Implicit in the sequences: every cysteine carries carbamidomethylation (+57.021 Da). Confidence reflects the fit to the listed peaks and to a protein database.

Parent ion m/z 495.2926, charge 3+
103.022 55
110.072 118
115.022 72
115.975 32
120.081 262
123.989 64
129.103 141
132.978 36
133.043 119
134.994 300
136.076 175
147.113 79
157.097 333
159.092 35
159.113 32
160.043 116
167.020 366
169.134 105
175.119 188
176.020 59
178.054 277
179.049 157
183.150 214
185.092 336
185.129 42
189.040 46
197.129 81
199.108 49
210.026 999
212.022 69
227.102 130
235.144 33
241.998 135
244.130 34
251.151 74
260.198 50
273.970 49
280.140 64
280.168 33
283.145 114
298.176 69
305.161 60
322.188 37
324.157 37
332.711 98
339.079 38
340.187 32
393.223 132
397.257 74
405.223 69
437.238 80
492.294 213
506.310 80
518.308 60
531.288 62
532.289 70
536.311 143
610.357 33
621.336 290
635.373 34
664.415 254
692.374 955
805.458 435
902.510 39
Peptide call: VPPELVGQPAVHLK (confidence 85%) / none of these (confidence 15%)
Mods: none
Chemical formula: C69H114N18O18
Share of listed intensity explained: 13%
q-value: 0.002
Taxon: Homo sapiens
Precursor neutral mass: 1482.856 Da
Order taken from the database: V1-P2, P3-L5, G7-Q8, P9-V11
Matched peaks:
103.022 55 ?
110.072 118 imm(H)
115.022 72 ?
115.975 32 ?
120.081 262 ?
123.989 64 ?
129.103 141 y1-H2O
132.978 36 ?
133.043 119 ?
134.994 300 ?
136.076 175 ?
147.113 79 y1
157.097 333 ?
159.092 35 ?
159.113 32 ?
160.043 116 ?
167.020 366 ?
169.134 105 a2
175.119 188 ?
176.020 59 ?
178.054 277 ?
179.049 157 ?
183.150 214 ?
185.092 336 ?
185.129 42 ?
189.040 46 ?
197.129 81 b2
199.108 49 ?
210.026 999 ?
212.022 69 ?
227.102 130 ?
235.144 33 ?
241.998 135 ?
244.130 34 ?
251.151 74 ?
260.198 50 y2
273.970 49 ?
280.140 64 ?
280.168 33 ?
283.145 114 ?
298.176 69 ?
305.161 60 ?
322.188 37 ?
324.157 37 ?
332.711 98 y6²⁺
339.079 38 ?
340.187 32 ?
393.223 132 ?
397.257 74 y3
405.223 69 ?
437.238 80 ?
492.294 213 ?
506.310 80 ?
518.308 60 ?
531.288 62 ?
532.289 70 ?
536.311 143 b5
610.357 33 ?
621.336 290 ?
635.373 34 b6
664.415 254 y6
692.374 955 ?
805.458 435 ?
902.510 39 ?

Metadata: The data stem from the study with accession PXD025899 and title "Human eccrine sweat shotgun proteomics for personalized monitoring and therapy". The sample derives from Homo sapiens. The sample: material: eccrine sweat; clinical group: healthy. enzyme=trypsin. Instrument for these spectra: Q Exactive Plus. Fragments with a clear isotope pattern were recalculated as singly charged ions.